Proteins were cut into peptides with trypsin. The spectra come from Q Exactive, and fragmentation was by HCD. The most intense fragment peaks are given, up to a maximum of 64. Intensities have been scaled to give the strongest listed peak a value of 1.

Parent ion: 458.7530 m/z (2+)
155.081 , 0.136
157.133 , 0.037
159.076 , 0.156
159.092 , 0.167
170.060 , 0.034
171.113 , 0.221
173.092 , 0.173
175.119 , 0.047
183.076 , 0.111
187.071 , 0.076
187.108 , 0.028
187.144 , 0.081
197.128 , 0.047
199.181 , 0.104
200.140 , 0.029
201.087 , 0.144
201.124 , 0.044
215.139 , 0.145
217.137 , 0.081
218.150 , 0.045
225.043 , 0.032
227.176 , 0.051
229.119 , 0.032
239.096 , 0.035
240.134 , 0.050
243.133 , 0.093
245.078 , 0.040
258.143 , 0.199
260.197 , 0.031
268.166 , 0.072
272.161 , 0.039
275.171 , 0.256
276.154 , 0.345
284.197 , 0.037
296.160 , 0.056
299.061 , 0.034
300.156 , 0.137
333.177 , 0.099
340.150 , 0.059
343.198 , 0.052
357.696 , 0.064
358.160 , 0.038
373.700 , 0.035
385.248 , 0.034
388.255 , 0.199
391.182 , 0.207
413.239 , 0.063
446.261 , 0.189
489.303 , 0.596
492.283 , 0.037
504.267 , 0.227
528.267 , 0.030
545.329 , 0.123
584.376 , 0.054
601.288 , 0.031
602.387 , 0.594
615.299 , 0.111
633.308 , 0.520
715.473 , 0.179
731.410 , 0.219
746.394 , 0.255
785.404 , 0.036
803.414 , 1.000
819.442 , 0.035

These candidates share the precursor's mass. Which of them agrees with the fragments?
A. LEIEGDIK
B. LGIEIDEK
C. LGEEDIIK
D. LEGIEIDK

Answer: B

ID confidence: almost certain, 99%
Assignments: 171.113 = b2; 258.143 = y2-H2O; 276.154 = y2; 284.197 = b3; 300.156 = int(GIE); 340.150 = int(EID-H2O); 358.160 = int(EID); 373.700 = y6²⁺; 391.182 = y3; 413.239 = b4; 504.267 = y4; 615.299 = y5-H2O; 633.308 = y5; 746.394 = y6; 785.404 = y7-H2O; 803.414 = y7
Probably mixed in: EAILTIGAK (2+), giving 201.087 = b2; 218.150 = y2; 275.171 = y3; 388.255 = y4; 489.303 = y5; 602.387 = y6; 715.473 = y7